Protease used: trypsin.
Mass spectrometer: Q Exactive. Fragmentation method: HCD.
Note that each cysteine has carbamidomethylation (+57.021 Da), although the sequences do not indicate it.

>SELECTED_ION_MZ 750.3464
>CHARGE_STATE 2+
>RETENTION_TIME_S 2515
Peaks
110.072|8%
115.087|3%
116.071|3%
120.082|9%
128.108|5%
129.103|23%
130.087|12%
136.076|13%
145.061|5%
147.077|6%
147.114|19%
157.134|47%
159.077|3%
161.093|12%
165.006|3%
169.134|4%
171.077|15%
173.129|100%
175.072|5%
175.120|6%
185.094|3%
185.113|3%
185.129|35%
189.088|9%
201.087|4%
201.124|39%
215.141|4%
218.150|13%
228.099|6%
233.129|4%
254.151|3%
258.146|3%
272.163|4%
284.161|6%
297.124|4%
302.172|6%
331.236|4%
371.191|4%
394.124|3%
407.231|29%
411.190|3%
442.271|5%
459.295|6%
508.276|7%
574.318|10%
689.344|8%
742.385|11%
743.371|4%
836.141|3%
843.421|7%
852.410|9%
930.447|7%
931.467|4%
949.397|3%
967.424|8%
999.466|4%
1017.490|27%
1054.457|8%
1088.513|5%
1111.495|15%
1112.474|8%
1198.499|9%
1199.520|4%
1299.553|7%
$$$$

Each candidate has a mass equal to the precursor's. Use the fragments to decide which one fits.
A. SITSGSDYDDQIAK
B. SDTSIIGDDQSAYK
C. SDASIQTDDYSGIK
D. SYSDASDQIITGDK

A - SITSGSDYDDQIAK. Number of matched b and y ions: 14 for A, 1 for B, 1 for C and 1 for D.

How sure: probable, 90%
Assignments:
129.103	y1-H2O
130.087	y1-NH3
136.076	imm(Y)
145.061	int SG
147.114	y1
157.134	int IA-CO
161.093	int TS-CO
171.077	int TS-H2O
173.129	a2
185.129	int IA
189.088	int TS
201.124	b2
215.141	int IT
218.150	y2
284.161	b3-H2O
302.172	b3
331.236	y3
371.191	b4-H2O
394.124	int DYD
442.271	y4-NH3
459.295	y4
574.318	y5
689.344	y6
852.410	y7
967.424	y8
1054.457	y9
1111.495	y10
1198.499	y11
1299.553	y12